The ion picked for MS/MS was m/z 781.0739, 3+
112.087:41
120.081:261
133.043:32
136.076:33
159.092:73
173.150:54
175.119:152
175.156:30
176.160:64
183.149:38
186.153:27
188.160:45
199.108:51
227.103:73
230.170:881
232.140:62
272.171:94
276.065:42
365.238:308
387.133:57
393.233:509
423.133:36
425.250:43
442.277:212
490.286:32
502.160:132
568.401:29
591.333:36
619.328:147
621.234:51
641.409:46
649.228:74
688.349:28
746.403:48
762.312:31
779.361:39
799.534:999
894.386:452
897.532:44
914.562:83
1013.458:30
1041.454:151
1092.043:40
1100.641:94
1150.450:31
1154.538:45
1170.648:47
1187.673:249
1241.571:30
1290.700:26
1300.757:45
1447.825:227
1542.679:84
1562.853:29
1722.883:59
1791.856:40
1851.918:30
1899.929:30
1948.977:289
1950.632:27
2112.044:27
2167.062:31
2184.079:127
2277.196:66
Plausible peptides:
* (+229.16)-YPEC(+57.02)DFISWDK(+229.16)PIGR	0.99
Calculated monoisotopic mass: 2340.1978 Da | Mass error: +0.9 ppm | Intensity explained: 88% | Bonds covered: 13 of 14 | Stretches of unproven order: P12-I13
What each peak is: y5 799.53 | cleaved tag 230.17 | b1 393.23 | b5 894.39 | a1 365.24 | y14 1948.98 | imm. F 120.08 | y8 1187.67 | y10 1447.83 | y4 442.28 | y1 175.12 | b6 1041.45 | b3 619.33 | int(PEC(+57.02)D) 502.16 | y7 1100.64 | b10 1542.68 | y6 914.56 | int(PEC(+57.02)DF) 649.23 | imm. W 159.09 | int(PE) 227.10 | y2 232.14 | y12 1722.88 | int(PEC(+57.02)) 387.13 | int(PE-CO) 199.11 | int(SWDK(+229.16)) 746.40 | y8-NH3 1170.65 | b7 1154.54 | y9 1300.76 | y6-NH3 897.53 | y4-NH3 425.25 | int(C(+57.02)D) 276.07 | imm. R-NH3 112.09 | b4 779.36 | a3 591.33 | int(C(+57.02)DF) 423.13 | imm. Y 136.08 | b2 490.29 | imm. C(cam) 133.04 | int(PEC(+57.02)DFI) 762.31 | b11 1899.93 | y13 1851.92 | a6 1013.46 | b8 1241.57 | y11 1562.85 | int(K(+229.16)PI) 568.40

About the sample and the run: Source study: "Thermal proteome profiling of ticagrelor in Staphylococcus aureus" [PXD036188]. The material is from Staphylococcus aureus. Recorded for this sample: tmt mix: ticagrelor doses and temperatures (2D thermal proteome profiling). Peptides were produced with trypsin as the protease. Instrument used: Q Exactive.